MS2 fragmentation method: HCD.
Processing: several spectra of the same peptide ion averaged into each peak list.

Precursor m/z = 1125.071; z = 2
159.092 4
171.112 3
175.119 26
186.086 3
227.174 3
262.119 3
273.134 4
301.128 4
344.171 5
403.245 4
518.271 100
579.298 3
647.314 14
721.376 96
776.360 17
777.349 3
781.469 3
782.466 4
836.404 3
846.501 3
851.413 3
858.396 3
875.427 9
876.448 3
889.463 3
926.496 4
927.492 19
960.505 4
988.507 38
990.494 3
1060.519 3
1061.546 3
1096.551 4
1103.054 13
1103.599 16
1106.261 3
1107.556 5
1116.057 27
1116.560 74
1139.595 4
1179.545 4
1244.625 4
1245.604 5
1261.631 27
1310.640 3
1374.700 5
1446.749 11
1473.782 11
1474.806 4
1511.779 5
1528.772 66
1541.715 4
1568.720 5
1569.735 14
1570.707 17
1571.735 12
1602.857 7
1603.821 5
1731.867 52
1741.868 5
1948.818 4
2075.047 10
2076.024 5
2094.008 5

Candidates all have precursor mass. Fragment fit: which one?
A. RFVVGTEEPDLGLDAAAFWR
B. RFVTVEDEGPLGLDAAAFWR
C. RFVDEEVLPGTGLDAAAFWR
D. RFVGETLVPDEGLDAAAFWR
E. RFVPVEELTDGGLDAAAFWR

Selected: C, RFVDEEVLPGTGLDAAAFWR.

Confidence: 99%
Identified fragments:
m/z 159.092: Imm-W
m/z 171.112: internal GL
m/z 175.119: y1
m/z 344.171: y2-NH3
m/z 403.245: b3
m/z 518.271: b4
m/z 579.298: y4
m/z 647.314: b5
m/z 721.376: y6
m/z 776.360: b6
m/z 836.404: y7
m/z 858.396: b7-NH3
m/z 875.427: b7
m/z 960.505: a8
m/z 988.507: b8
m/z 1107.556: y10
m/z 1116.057: precursor-H2O(2+)
m/z 1116.560: precursor-NH3(2+)
m/z 1261.631: y12
m/z 1473.782: y14
m/z 1474.806: y14 13C
m/z 1528.772: b14
m/z 1731.867: y16
m/z 1741.868: b17